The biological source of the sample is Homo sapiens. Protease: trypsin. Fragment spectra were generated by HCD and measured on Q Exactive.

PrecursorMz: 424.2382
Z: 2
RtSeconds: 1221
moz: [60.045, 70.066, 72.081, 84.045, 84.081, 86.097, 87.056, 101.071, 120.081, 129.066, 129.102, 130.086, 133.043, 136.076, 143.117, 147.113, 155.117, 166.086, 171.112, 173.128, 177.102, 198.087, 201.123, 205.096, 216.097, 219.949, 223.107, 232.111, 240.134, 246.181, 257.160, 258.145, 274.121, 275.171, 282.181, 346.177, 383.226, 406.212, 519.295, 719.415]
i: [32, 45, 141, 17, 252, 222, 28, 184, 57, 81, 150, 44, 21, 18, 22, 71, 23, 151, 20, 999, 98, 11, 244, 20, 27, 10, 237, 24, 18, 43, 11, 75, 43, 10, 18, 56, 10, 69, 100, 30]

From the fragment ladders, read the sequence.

Neutral mass 846.462 Da (precursor m/z 424.2382, 2+).

y ladder, read from the C-terminal end, beginning with water plus a proton (19.018):
y1 147.113: +128.095 = K
y2 246.181: +99.068 = V
y3 406.212: +160.031 = C(+57.02)
y4 519.295: +113.083 = L/I
y6 719.415: +200.120 = a gap, perhaps L/I + S, or T + V
The whole peptide (MH+) lies 128.05 above the last y ion, matching a gap, perhaps Q, or A + G

b ladder from the N-terminus, baseline proton = 1.007:
b? 129.066: +128.059 = a gap, perhaps Q, or A + G
b? 216.097: +87.031 = S

Joining the ladders at b 216.097 and y 519.295: 113.08 = L/I

So far the sequence reads [128.059]SLLC(+57.02)VK, with masses in place of the unread parts. L stands for leucine or isoleucine, which have the same mass.

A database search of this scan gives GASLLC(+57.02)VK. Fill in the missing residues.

The gap of 128.059 is GA, calculated 128.059.
The whole peptide comes to 846.463 Da, against 846.462 measured.

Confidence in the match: firm
Identified fragments: 84.081: immonium K-NH3 | 86.097: immonium L/I | 101.071: a2 | 129.102: y1-H2O | 72.081: immonium V | 519.295: y4 | 129.066: b2 | 147.113: y1 | 406.212: y3 | 130.086: y1-NH3 | 246.181: y2 | 60.045: immonium S | 719.415: y6 | 216.097: b3 | 133.043: immonium C(cam) | 198.087: b3-H2O